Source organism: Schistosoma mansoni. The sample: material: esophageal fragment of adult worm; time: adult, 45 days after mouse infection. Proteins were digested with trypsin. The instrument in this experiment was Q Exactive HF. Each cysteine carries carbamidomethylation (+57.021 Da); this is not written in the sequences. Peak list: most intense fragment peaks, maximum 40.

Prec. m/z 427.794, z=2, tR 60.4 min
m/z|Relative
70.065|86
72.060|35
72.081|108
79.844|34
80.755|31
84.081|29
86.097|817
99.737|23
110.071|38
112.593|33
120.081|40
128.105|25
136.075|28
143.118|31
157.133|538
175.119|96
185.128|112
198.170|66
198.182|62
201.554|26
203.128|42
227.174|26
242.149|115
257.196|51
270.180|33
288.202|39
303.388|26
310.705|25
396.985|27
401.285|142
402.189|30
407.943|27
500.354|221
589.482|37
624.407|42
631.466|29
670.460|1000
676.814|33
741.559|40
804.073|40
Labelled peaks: y1 +R = 175.119, y2 +L = 288.202, y3 +L = 401.285, y4 +V = 500.354, y6 +GL = 670.460, b2 +AL = 185.128, b3 +G = 242.149, a2 = 157.133, int LL = 227.174, int GLV = 270.180, imm. V = 72.081, imm. L/I = 86.097
Interpretation: ALGLVLLR
Confidence in the match: 0.99
Formula: C40H75N11O9
Cleavages seen: 6 of 7
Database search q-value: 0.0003
Protein match: Sm protein B (G4VKW3)
Organism: Schistosoma mansoni
Order taken from the database: A1-L2